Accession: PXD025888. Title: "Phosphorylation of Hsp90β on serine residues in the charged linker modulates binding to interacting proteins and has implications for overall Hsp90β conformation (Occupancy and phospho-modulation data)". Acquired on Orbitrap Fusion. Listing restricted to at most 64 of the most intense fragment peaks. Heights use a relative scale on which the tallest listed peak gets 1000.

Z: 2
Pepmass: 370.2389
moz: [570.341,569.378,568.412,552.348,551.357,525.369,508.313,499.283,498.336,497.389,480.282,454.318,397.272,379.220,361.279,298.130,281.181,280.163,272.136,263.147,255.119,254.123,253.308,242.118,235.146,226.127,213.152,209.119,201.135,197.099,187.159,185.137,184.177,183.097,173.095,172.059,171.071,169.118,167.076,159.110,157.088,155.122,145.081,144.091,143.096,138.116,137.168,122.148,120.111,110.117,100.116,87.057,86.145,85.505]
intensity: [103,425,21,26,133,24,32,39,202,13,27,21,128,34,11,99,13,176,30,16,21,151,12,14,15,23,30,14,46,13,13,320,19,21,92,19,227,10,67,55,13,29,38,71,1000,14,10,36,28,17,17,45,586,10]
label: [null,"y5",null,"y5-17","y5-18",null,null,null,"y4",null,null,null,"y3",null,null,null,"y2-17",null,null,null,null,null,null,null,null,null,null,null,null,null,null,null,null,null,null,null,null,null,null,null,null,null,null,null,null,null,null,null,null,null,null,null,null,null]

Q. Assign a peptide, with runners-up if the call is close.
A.
* GLATVIR[Label:13C(6)15N(4)]: confident

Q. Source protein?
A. Staphylococcal nuclease domain-containing protein 1 (SND1, Q7KZF4), residues 458 to 464.

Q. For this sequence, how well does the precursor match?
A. Using the theoretical m/z of 370.2386, one obtains an error of +0.7 ppm.